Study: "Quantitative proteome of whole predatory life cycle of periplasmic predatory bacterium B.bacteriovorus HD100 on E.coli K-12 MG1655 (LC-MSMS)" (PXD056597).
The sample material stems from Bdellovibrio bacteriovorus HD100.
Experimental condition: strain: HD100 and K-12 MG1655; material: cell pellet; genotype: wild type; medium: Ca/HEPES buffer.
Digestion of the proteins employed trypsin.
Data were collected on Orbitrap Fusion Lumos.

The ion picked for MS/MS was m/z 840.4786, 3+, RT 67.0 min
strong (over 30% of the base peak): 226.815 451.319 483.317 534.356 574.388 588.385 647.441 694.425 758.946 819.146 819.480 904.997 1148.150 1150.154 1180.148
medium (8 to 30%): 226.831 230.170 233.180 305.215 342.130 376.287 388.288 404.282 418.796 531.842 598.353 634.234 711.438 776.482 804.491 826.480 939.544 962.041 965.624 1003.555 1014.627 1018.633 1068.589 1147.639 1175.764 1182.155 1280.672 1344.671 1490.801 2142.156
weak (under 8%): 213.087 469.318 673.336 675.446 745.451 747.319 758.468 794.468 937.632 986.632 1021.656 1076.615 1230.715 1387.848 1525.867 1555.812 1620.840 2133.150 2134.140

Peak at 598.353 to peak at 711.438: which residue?
Observed 113.085, residue mass 113.084, matched to leucine or isoleucine (L/I).

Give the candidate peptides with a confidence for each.
[+304.2071]-VK[+304.2071]EPLPDEYELM[+15.9949]K[+304.2071], very strong, 99%

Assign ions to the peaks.
- y1, 451.319
- y2, 598.353
- y3, 711.438
- y8, 1344.671
- b1, 404.282
- b2^2, 418.796
- b3, 965.624
- b3^2, 483.317
- b4^2, 531.842
- b5, 1175.764
- b5^2, 588.385
- b7, 1387.848
- b7^2, 694.425
- b8^2, 758.946
- b10^2, 904.997
- y2-CH4SO, 534.356
- y3-CH4SO, 647.441
- y4-CH4SO, 776.482
- y5-CH4SO, 939.544
- y6-CH4SO, 1068.589
- y8-CH4SO, 1280.672
- y10-CH4SO, 1490.801
- a1, 376.287
- a3, 937.632
- precursor-CH4SO^3, 819.146
- int PDE, 342.130
- int PDEYE, 634.234
- int PDEYEL, 747.319
- tag ion, 305.215
- precursor-CH4SO^3 M+1, 819.480

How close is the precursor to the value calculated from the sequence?
Against the calculated m/z of 840.4798, the error is -1.4 ppm.

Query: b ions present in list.
b1, b2, b3, b4, b5, b7, b8 and b10.